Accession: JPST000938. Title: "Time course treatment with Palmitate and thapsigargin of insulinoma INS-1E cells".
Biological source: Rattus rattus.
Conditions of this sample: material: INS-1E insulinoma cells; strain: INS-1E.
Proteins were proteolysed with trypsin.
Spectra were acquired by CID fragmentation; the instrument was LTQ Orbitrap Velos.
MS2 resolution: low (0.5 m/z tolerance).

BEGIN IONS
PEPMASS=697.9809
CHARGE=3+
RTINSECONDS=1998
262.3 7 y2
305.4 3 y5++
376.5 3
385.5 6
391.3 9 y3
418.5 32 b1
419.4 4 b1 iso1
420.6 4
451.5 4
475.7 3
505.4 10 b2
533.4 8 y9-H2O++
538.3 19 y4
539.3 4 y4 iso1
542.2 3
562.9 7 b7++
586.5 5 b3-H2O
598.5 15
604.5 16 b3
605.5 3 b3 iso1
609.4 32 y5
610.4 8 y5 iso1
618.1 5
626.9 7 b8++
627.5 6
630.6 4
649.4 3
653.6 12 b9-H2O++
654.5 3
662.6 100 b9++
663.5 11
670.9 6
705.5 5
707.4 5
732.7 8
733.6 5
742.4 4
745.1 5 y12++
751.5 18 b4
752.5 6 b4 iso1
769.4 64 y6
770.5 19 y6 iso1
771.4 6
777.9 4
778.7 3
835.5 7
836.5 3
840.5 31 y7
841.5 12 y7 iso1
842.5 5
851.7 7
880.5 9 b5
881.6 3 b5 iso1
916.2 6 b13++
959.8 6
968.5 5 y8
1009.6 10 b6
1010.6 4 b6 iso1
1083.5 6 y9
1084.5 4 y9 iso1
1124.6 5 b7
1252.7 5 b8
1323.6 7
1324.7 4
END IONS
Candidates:
1) [iTRAQ8plex]-LSVM[Oxidation]EEDQAC[Carbamidomethyl]AM[Oxidation]ESR (firm, 99%)
Molecular formula: C75[13C]7H138N23[15N]O33S3
Precursor mass error: -0.8 ppm
Matched intensity: 76%
Bonds covered: 13 of 14
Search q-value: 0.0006
Protein match: ATP-binding cassette sub-family A member 2 (Abca2, Q9ESR9)
Position in protein: 957-971
Measured neutral mass: 2090.921 Da